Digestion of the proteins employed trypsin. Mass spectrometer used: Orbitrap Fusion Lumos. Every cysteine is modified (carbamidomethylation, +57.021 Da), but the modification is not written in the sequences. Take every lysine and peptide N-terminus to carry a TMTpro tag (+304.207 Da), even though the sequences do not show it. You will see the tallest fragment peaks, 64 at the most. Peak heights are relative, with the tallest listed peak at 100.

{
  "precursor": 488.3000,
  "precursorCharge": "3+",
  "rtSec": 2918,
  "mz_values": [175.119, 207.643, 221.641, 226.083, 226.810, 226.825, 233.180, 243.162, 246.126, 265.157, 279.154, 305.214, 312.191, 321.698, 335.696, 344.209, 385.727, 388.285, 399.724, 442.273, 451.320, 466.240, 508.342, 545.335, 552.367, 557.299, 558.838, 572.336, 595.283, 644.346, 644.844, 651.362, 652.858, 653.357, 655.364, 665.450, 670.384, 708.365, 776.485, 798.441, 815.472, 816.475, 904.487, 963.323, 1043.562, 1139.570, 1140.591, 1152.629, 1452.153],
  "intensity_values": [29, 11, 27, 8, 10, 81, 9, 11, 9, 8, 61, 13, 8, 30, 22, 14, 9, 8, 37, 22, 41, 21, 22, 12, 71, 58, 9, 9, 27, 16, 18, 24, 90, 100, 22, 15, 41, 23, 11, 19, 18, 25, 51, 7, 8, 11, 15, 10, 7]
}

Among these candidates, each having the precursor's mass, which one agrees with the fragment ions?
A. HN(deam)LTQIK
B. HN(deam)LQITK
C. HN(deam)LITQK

B (HN(deam)LQITK).

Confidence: 0.99
Annotated peaks:
b1++ 221.641
b2++ 279.154
tag ion 305.214
b3++ 335.696
b4++ 399.724
b1+ 442.273
y1+ 451.320
y2+ 552.367
b2+ 557.299
b3-NH3+ 653.357
y3+ 665.450
b3+ 670.384
y4-NH3+ 776.485
b4+ 798.441